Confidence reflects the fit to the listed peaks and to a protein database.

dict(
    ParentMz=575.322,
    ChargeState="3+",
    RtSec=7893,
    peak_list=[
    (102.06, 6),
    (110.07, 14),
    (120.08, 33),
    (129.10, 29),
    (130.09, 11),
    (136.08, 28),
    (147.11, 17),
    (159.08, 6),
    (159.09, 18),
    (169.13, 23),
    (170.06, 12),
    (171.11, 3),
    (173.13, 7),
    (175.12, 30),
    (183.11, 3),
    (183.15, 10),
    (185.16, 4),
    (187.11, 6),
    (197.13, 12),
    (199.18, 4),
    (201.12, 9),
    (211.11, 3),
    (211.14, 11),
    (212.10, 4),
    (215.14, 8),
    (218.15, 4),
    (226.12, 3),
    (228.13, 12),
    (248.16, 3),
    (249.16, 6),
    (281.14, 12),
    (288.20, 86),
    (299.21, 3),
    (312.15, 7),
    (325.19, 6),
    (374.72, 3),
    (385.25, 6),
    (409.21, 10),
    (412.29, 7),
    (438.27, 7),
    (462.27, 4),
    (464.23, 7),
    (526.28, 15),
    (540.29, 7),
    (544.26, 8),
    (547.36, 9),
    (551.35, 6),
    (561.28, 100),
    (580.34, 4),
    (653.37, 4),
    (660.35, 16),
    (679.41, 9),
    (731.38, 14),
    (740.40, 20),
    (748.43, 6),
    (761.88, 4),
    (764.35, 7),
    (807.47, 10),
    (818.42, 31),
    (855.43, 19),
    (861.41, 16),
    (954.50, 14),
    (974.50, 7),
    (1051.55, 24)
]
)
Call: INPLIGAAGVSAVPM(+15.99)AAR (favoured, 80%) or INPLIGAAGVSAVPMSAR (outside chance, 10%)
More than one sequence is compatible with the scan.
Labelled peaks (first sequence):
y1 175.12
b2-NH3 211.11
b2 228.13
y5++ 281.14
b3 325.19
b4 438.27
y4 464.23
y5-NH3 544.26
b5 551.35
y5 561.28
y6 660.35
b7 679.41
y7 731.38
y16-NH3++ 740.40
b9 807.47
y8 818.42
y10 974.50

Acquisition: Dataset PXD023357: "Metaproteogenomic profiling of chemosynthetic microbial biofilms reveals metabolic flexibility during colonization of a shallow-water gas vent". Conditions of this sample: organism: microbial mat metagenome (Epsilon- and Gammaproteobacteria); material: filamentous microbial biofilm; setting: shallow-water marine gas vent, about 3 m depth; extract: total protein, Laemmli buffer and urea, in-gel trypsin digest; method: label-free nanoLC-MS/MS, C18, Q Exactive HF, data-dependent acquisition. Digestion of the proteins employed trypsin.